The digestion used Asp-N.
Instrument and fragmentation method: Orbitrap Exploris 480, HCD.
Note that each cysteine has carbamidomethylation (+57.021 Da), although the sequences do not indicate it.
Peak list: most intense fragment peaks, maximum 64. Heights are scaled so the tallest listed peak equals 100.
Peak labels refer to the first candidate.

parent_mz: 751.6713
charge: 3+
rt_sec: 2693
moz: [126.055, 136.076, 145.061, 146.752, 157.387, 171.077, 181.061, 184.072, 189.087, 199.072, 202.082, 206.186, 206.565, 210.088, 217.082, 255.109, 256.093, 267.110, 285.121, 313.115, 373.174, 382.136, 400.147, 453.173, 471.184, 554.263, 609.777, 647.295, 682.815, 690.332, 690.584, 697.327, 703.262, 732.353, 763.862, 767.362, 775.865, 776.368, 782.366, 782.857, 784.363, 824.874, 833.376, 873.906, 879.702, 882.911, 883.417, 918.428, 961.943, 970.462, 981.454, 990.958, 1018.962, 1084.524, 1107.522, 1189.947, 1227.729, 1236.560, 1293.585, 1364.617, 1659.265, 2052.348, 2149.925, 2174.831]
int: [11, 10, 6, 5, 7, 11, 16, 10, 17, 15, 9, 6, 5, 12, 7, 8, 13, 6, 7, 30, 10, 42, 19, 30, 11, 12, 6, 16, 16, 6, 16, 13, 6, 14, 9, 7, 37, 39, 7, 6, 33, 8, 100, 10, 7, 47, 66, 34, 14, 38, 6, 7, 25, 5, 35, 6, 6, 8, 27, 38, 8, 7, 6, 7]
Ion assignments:
833.376	y17²⁺
883.417	y18²⁺+i
882.911	y18²⁺
776.368	y16²⁺+i
1364.617	y14
970.462	y10
775.865	y16²⁺
1107.522	y11
918.428	y19²⁺
784.363	y8
313.115	b4-H2O
1293.585	y13
1018.962	y22²⁺
400.147	b5-H2O
189.087	a2
682.815	y14²⁺
647.295	y13²⁺
199.072	b2-H2O
961.943	y20²⁺
732.353	y15²⁺
256.093	b3-H2O
697.327	y7
554.263	y11²⁺
471.184	b6-H2O
373.174	int SAVD
184.072	int SGG-H2O
873.906	y18-H2O²⁺
136.076	immonium Y
202.082	int SGG
1236.560	y12
217.082	b2
267.110	int EH
981.454	y21-H2O²⁺
145.061	int SG
609.777	y12-H2O²⁺
Hits:
* ESGGSAVDSVAGEHSVSGRSSAYG (very strong, 99%)
PTMs: none
Elemental formula: C90H141N29O39
Share of listed intensity explained: 74%
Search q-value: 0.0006
Neutral mass: 2251.992 Da
Specificity: one end was not made by the enzyme
Residues the ladder does not order: E1-S2, S15-V16, G18-G24